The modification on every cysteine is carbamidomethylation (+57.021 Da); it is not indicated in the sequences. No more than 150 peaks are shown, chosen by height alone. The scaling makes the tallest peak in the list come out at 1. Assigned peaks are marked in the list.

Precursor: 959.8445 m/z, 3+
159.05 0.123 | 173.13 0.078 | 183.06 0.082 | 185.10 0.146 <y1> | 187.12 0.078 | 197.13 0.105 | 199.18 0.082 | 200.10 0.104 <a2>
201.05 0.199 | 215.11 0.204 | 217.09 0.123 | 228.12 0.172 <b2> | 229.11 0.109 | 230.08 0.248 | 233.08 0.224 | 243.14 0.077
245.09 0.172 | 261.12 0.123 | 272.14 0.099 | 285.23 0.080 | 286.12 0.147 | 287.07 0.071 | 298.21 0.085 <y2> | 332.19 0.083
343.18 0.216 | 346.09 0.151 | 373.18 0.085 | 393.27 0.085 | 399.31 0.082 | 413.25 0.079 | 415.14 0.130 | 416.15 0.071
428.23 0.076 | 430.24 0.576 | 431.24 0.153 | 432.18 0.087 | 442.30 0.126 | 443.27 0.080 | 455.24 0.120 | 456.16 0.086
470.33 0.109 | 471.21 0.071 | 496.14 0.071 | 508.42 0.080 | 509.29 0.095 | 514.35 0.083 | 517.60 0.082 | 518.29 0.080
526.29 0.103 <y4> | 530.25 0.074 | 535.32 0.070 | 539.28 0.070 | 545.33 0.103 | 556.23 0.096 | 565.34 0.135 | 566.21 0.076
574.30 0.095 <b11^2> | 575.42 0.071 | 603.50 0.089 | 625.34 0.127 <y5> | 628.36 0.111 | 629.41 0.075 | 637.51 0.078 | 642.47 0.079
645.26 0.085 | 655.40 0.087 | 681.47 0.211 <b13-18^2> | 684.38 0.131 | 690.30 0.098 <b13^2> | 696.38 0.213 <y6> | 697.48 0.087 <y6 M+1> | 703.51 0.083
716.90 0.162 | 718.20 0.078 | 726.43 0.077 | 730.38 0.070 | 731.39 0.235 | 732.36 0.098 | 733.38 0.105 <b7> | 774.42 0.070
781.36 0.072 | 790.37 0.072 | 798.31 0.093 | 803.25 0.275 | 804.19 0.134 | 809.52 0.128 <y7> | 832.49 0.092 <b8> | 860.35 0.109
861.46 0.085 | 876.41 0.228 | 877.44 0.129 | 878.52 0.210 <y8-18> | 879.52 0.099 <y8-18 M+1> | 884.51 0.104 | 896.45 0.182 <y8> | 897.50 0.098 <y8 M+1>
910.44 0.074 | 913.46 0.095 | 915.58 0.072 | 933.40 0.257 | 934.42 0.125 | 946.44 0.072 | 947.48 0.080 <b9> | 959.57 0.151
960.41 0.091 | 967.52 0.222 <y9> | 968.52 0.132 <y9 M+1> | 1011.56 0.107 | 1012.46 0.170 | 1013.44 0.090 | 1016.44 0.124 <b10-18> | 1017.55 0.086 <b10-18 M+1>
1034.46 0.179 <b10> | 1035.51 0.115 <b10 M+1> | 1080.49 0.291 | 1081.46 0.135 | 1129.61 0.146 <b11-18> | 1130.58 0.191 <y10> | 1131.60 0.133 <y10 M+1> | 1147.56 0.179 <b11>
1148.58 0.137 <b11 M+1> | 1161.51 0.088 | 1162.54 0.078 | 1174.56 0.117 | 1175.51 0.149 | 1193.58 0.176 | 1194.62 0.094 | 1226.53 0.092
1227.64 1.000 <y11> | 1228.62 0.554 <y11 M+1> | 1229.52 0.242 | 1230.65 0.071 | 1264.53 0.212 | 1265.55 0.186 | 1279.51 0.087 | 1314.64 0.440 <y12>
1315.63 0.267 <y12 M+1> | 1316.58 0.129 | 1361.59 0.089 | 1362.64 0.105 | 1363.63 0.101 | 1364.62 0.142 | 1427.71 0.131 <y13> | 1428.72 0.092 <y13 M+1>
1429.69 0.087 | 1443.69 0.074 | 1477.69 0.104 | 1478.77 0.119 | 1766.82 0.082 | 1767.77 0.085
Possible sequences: {"NIAPHTVVDSIMTALSPYASLAVNNIR[Label:13C(6)15N(4)]": "confident"}
Theoretical neutral mass: 2876.5094 Da
Precursor mass error: +0.8 ppm
Matched intensity: 33%
Bonds covered: 19 of 26
Species: Homo sapiens
Observed mass: 2876.512 Da
Order not fixed by the main ion series: N1-I2, A3-V7, M12-T13

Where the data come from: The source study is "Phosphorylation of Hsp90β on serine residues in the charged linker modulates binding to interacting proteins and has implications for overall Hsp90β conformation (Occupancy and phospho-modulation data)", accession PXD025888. The specimen is from Homo sapiens. The mass spectrometer used for acquisition was Orbitrap Fusion. Low-resolution MS/MS; allow 0.5 m/z on fragment masses.